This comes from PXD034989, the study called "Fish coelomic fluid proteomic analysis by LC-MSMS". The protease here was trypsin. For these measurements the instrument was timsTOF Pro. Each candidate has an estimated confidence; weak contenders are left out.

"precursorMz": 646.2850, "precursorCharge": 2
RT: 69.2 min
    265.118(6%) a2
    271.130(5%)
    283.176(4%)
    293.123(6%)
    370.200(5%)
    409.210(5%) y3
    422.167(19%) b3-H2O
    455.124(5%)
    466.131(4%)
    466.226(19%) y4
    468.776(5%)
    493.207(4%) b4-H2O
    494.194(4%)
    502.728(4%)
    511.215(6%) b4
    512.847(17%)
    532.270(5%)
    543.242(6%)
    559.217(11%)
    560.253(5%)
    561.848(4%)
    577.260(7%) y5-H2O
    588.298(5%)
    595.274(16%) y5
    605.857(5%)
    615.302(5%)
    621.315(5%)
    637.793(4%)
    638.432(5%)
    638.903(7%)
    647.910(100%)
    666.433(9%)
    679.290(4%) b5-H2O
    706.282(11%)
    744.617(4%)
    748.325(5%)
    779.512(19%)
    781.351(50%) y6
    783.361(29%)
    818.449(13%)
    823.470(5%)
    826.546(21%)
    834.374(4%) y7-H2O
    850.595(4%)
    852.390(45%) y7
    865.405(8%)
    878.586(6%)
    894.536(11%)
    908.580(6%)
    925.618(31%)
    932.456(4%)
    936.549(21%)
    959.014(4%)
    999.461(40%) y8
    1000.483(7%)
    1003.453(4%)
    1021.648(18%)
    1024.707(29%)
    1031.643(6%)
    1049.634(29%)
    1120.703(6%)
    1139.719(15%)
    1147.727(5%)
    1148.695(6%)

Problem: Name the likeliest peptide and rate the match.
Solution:
#1 EYFAWEGDFK (prob. 99%)

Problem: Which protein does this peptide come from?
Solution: Elongation factor 1-gamma-like (LOC113057872, A0A6P6L9I0, Carassius auratus), residues 422 to 431 (shared; other genes: 1).